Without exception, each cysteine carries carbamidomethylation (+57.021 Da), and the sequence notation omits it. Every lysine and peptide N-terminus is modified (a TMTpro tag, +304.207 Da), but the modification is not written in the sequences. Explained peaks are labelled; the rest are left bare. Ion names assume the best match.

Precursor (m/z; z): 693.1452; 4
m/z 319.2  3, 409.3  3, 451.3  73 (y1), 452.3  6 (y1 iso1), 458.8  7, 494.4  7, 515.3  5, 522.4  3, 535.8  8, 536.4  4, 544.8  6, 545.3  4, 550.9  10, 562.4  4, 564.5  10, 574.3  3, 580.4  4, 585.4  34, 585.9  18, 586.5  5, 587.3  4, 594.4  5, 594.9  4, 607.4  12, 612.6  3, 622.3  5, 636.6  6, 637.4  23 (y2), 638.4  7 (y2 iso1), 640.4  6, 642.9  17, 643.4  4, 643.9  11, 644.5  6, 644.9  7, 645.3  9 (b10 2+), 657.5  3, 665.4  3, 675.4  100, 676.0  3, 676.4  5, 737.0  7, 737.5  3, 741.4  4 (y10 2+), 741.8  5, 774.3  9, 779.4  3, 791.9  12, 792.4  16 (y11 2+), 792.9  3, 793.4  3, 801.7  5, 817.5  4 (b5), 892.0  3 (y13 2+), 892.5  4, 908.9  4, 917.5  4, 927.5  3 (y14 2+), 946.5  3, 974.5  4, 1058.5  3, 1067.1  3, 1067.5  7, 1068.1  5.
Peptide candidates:
- NTLALVATVTTTEDVLDAWK: very likely, 90%
Calculated mass: 2768.5457 Da
Error: +2.2 ppm
Share of listed intensity explained: 25%
Bond coverage: 7 of 19
Protein match: Isochorismatase (KY5_1085c, A0A291Q3K7)
Position in protein: 189-208
Species: Streptomyces formicae
Observed mass: 2768.552 Da
Order not fixed by the main ion series: N1-L5, T8-V9, T11-A18

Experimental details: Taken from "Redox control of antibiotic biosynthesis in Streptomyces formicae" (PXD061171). The sample was prepared from Streptomyces formicae. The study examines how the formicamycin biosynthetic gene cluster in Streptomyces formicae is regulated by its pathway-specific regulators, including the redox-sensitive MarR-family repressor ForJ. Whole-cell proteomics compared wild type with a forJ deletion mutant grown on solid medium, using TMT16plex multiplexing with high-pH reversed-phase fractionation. The sample: material: whole-cell biomass; medium: SFM agar; time: 5 days growth. Digest: trypsin. Spectra were recorded on Orbitrap Eclipse using CID fragmentation. The fragment scans are low resolution (about ±0.5 m/z).